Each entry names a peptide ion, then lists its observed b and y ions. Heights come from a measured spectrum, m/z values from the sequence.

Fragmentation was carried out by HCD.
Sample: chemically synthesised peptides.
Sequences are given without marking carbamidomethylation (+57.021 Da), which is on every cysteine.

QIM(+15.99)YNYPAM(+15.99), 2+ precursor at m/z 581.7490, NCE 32
166.05 100 y1
237.09 16 y2
242.15 4 b2
334.14 30 y3
389.19 5 b3
497.21 2 y4
666.29 4 b5
829.35 4 b6

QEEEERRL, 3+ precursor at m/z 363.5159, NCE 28
132.10 4 y1
222.66 43 y3++
287.18 84 y4++
288.20 7 y2
351.70 56 y5++
416.22 100 y6++
480.74 44 y7++

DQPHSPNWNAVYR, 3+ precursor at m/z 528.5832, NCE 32
175.12 20 y1
219.13 1 y3++
244.09 43 b2
254.65 1 y4++
283.12 1 b5++
311.67 1 y5++
331.65 1 b6++
338.18 43 y2
341.15 2 b3
388.67 2 b7++
404.71 2 y6++
437.25 57 y3
478.20 9 b4
481.71 3 b8++
508.29 100 y4
510.26 2 y8++
538.73 1 b9++
553.77 2 y9++
565.24 22 b5
574.25 3 b10++
622.33 78 y5
670.83 12 y11++
776.33 29 b7
808.41 15 y6
922.45 2 y7
962.41 6 b8
1019.51 16 y8
1076.45 1 b9
1106.54 16 y9
1147.49 1 b10
1243.60 1 y10

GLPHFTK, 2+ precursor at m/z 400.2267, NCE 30
147.11 10 y1
171.11 14 b2
248.16 4 y2
266.65 10 y4++
268.17 1 b3
315.17 100 y5++
371.72 1 y6++
395.23 28 y3
405.22 1 b4
532.29 23 y4
552.29 1 b5
629.34 64 y5
653.34 1 b6

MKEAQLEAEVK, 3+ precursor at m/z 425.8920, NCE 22
147.11 12 y1
223.63 4 y4++
230.61 1 b4++
246.18 30 y2
260.14 6 b2
288.16 3 y5++
294.64 18 b5++
344.70 16 y6++
351.19 13 b6++
375.22 7 y3
389.19 4 b3
408.73 2 y7++
415.71 9 b7++
446.26 84 y4
451.23 2 b8++
460.22 5 b4
508.77 2 y9++
515.75 3 b9++
572.81 78 y10++
575.30 100 y5
588.28 35 b5
688.39 56 y6
701.37 14 b6
816.45 1 y7
830.41 3 b7
887.48 1 y8
901.44 1 b8
1016.53 1 y9
1030.49 1 b9

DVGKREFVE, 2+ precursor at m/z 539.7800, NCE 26
148.06 23 y1
215.10 30 b2
247.13 15 y2
272.12 3 b3
343.19 1 b6++
394.20 2 y3
404.22 3 y6++
416.72 9 b7++
432.73 65 y7++
466.25 76 b8++
482.27 100 y8++
523.24 1 y4
556.32 3 b5
679.34 9 y5
685.36 5 b6
807.44 3 y6
832.43 11 b7
864.46 37 y7
931.50 10 b8

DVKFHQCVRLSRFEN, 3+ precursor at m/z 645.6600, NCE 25
133.06 29 y1
215.10 13 b2
343.20 9 b3
490.27 18 b4
590.80 6 y9++
627.32 19 b5
654.83 19 y10++
723.36 68 y11++
796.89 100 y12++
860.94 31 y13++

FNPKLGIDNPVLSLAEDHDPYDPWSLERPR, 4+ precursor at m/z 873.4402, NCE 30
175.12 4 y1
214.64 3 y3++
262.12 20 b2
272.17 5 y2
428.27 5 y3
443.25 2 b8++
487.27 2 b4
500.27 9 b9++
520.79 100 y8++
548.79 7 b10++
594.94 2 y14+++
598.33 3 b11++
600.35 11 b5
661.64 3 y16+++
670.40 2 y5
699.33 4 y17+++
708.36 51 y11++
728.34 5 y18+++
757.43 4 y6
765.87 5 y12++
766.04 2 y19+++
779.39 2 b21+++
831.41 8 y21+++
834.40 28 y13++
869.43 2 y22+++
885.48 6 b8
891.91 6 y14++
907.77 2 y23+++
943.51 2 y7
956.43 7 y15++
964.47 3 y25+++
991.95 19 y16++
999.53 33 b9
1038.52 2 b19++
1040.56 59 y8
1048.50 6 y17++
1087.05 2 b20++
1092.01 25 y18++
1096.58 6 b10
1148.55 25 y19++
1195.65 3 b11
1198.09 6 y20++
1226.09 2 b22++
1246.61 10 y21++
1303.64 2 y22++
1361.15 4 y23++
1415.71 18 y11
1417.69 4 y24++
1823.95 2 b17

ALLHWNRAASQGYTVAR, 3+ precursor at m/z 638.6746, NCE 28
175.12 7 y1
185.13 20 b2
246.16 1 y2
298.21 3 b3
345.22 2 y3
435.27 14 b4
441.23 1 y8++
446.27 5 y4
476.75 1 y9++
481.77 5 b8++
517.29 9 b9++
560.80 5 b10++
590.32 4 y11++
609.34 5 y5
621.35 4 b5
624.83 6 b11++
647.34 28 y12++
653.34 4 b12++
666.36 17 y6
734.88 2 b13++
735.39 2 b6
740.38 100 y13++
785.40 3 b14++
794.42 5 y7
808.91 65 y14++
834.93 1 b15++
865.45 29 y15++
870.45 1 b16++
881.45 9 y8
921.99 1 y16++
952.48 3 y9
1023.52 2 y10
1033.57 2 b9
1120.60 1 b10
1305.68 1 b12

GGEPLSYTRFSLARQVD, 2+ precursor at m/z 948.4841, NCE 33
341.15 7 b4
704.33 8 b7
768.40 23 b14++
788.43 8 y7
826.94 100 y14++
832.43 27 b15++
881.97 41 b16++
891.46 16 y15++
935.49 10 y8
1308.66 8 b12
1379.70 11 b13

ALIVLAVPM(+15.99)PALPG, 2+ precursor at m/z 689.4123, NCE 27
173.09 100 y2
185.13 7 b2
286.18 7 y3
298.21 14 b3
397.28 15 b4
454.27 5 y5
510.36 10 b5
581.40 32 b6
680.47 23 b7
698.35 19 y7
797.42 7 y8
924.56 6 b9
1205.73 7 b12

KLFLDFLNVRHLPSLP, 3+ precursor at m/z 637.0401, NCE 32
116.07 100 y1
229.15 11 y2
242.19 9 b2
413.24 6 y4
692.40 10 b11++
748.94 26 b12++
797.47 6 b13++
834.47 5 y14++
840.98 26 b14++
897.52 12 b15++

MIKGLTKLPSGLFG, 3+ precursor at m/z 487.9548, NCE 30
223.11 100 y2
245.13 18 b2
430.25 4 b4
543.33 14 b5
563.84 42 b11++
620.38 31 b12++
644.38 6 b6
885.56 10 b8
1126.67 4 b11